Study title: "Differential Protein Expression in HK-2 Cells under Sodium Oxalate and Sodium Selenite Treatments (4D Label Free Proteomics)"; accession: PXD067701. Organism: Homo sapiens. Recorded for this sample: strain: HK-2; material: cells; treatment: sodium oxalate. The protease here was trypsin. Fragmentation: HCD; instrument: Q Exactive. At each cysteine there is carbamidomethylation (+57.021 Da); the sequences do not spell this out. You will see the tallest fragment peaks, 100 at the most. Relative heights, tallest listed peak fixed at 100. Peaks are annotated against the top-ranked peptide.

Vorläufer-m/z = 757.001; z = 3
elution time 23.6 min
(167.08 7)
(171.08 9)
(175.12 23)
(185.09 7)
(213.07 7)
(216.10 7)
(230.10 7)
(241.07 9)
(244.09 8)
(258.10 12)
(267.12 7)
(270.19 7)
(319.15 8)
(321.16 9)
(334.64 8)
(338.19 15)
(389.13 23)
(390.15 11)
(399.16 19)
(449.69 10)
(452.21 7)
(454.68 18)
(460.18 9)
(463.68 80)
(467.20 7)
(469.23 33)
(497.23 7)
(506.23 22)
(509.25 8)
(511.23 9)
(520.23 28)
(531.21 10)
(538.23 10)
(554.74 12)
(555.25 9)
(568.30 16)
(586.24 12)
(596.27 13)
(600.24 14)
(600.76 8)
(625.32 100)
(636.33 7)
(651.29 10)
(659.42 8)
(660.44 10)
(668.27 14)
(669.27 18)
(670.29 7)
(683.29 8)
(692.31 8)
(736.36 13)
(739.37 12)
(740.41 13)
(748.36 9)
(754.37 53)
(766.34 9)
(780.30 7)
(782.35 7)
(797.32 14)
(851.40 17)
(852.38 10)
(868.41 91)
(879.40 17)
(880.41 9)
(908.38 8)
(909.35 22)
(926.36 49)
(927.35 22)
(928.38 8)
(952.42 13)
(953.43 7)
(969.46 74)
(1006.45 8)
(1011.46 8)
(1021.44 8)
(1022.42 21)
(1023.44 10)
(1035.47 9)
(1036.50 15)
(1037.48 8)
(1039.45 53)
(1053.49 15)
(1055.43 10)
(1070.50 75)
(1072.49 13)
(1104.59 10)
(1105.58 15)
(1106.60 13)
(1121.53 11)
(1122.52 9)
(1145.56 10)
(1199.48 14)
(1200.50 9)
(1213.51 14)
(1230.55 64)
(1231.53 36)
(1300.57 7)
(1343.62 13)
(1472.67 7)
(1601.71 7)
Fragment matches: y5 625.32, y7 868.41, b8(2+) 463.68, y9 1070.50, y8 969.46, y10 1230.55, b9 1039.45, y6 754.37, b8 926.36, y3 469.23, b9(2+) 520.23, b3 389.13, y1 175.12, b7(2+) 399.16, b8-H2O(2+) 454.68, y4 568.30, y2 338.19, y9-NH3 1053.49, b10(2+) 600.24, b10 1199.48, b6 668.27, y10-NH3 1213.51, b7 797.32, y11 1343.62, y6-H2O 736.36, y8-NH3 952.42, b2 258.10, b5 531.21, y2-NH3 321.16, b9-H2O 1021.44, b6(2+) 334.64, y17(2+) 1006.45, a9 1011.46, y12 1472.67, a2 230.10, internal TN 216.10, y3-NH3 452.21, y13 1601.71
First choice: CPMAAHEEICTTNEGVMYR
Estimated probability: 99%
Modifications: only the fixed ones
Molecular formula: C92H145N27O32S4
Monoisotopic mass: 2267.9432 Da
Intensity explained: 61%
Cleavages seen: 16 of 18
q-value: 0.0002
From protein: Fibronectin (FN1, P02751)
Taxon: Homo sapiens